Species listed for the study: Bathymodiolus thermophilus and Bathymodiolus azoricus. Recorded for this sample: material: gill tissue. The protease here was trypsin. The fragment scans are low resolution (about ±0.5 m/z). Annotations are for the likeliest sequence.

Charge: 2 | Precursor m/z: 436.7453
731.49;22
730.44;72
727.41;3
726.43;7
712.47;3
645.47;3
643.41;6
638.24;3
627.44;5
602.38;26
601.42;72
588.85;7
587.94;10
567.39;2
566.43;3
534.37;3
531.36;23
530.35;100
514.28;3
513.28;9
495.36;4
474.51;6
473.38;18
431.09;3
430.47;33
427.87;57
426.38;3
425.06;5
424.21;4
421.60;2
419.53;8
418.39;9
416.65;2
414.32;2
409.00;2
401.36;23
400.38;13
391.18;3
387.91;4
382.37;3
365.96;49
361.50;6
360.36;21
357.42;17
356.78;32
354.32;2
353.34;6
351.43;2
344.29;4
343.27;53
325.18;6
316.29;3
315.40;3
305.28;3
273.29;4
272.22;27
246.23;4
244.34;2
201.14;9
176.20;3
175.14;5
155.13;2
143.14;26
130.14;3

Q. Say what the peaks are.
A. 130.14 is y1-NH3 | 143.14 is b2 | 246.23 is y2 | 272.22 is b3 | 325.18 is b4-H2O | 343.27 is b4 | 360.36 is y3 | 361.50 is y3 M+1 | 365.96 is y7++ | 400.38 is b5 | 401.36 is y8++ | 427.87 is precursor-H2O++ | 473.38 is y4 | 474.51 is y4 M+1 | 495.36 is b6-H2O | 513.28 is b6 | 514.28 is b6 M+1 | 530.35 is y5 | 531.36 is y5 M+1 | 601.42 is y6 | 602.38 is y6 M+1 | 627.44 is b7 | 712.47 is y7-H2O | 726.43 is b8 | 727.41 is b8 M+1 | 730.44 is y7 | 731.49 is y7 M+1

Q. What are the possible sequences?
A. AAEAGLNVK
Assignment confidence: very high

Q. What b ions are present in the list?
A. b2, b3, b4, b5, b6, b7 and b8.

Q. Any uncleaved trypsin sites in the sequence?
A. Zero.